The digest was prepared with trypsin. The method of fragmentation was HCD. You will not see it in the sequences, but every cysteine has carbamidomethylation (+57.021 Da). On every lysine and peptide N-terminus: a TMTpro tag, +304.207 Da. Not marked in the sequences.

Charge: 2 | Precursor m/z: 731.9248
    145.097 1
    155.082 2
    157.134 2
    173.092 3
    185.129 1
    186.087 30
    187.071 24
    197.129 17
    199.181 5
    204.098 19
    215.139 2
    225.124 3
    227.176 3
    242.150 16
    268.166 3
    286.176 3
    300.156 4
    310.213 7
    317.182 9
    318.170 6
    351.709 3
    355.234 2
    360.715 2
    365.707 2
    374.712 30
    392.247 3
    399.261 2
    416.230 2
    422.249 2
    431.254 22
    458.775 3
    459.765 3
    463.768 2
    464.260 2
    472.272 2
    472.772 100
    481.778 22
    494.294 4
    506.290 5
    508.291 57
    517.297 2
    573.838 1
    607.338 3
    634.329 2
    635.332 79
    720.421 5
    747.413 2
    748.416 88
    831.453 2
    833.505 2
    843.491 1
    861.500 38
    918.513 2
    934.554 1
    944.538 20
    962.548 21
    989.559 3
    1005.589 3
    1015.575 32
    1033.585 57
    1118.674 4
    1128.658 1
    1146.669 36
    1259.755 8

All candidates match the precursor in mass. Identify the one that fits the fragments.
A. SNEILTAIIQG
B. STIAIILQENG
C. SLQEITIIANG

A, i.e. SNEILTAIIQG.

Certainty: 0.99
Explained peaks: 204.098 is y2 | 317.182 is y3 | 392.247 is b1 | 506.290 is b2 | 635.332 is b3 | 748.416 is b4 | 861.500 is b5 | 962.548 is b6 | 1033.585 is b7 | 1146.669 is b8 | 1259.755 is b9 | 186.087 is y2-H2O | 187.071 is y2-NH3 | 300.156 is y3-NH3 | 843.491 is b5-H2O | 944.538 is b6-H2O | 1015.575 is b7-H2O | 1128.658 is b8-H2O | 607.338 is a3 | 720.421 is a4 | 833.505 is a5 | 934.554 is a6 | 1005.589 is a7 | 1118.674 is a8 | 145.097 is internal-TA-CO | 155.082 is internal-TA-H2O | 157.134 is internal-AI-CO | 173.092 is internal-TA | 185.129 is internal-AI | 197.129 is internal-LT-H2O | 199.181 is internal-IL-CO | 215.139 is internal-LT | 227.176 is internal-IL | 242.150 is internal-IQ | 268.166 is internal-LTA-H2O | 286.176 is internal-LTA | 355.234 is internal-IIQ | 399.261 is internal-ILTA